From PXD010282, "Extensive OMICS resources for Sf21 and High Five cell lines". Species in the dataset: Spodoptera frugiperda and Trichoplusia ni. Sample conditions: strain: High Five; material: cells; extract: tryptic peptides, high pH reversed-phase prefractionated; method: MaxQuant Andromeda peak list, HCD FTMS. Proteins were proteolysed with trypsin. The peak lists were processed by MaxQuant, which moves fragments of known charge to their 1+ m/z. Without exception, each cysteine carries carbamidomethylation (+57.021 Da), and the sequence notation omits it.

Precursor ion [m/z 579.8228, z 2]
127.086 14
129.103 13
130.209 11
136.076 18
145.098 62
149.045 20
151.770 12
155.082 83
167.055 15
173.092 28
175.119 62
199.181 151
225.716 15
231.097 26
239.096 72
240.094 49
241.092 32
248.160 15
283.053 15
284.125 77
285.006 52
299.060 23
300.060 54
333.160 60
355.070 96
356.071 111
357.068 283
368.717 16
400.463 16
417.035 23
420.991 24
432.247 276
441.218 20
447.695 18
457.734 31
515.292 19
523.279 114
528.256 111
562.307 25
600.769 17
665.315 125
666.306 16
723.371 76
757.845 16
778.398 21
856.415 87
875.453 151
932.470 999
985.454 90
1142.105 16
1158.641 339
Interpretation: LIGPLHSHER (very high, 99%)
Modified residues: none
Formula: C51H83N17O14
Backbone bonds with an ion: 8 of 9
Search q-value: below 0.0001
From protein: UDP-glucose:glycoprotein glucosyltransferase (LOC113492729, A0A7E5VCZ8)
Observed mass: 1157.631 Da
Order not shown by the fragments: H8-E9
Fragment matches: 127.086 = int. GP-CO, 155.082 = int. GP, 175.119 = y1, 199.181 = a2, 333.160 = y5^2, 441.218 = y3, 457.734 = y8-H2O^2, 523.279 = y9^2, 528.256 = y4, 665.315 = y5, 778.398 = y6, 875.453 = y7, 932.470 = y8, 1158.641 = prec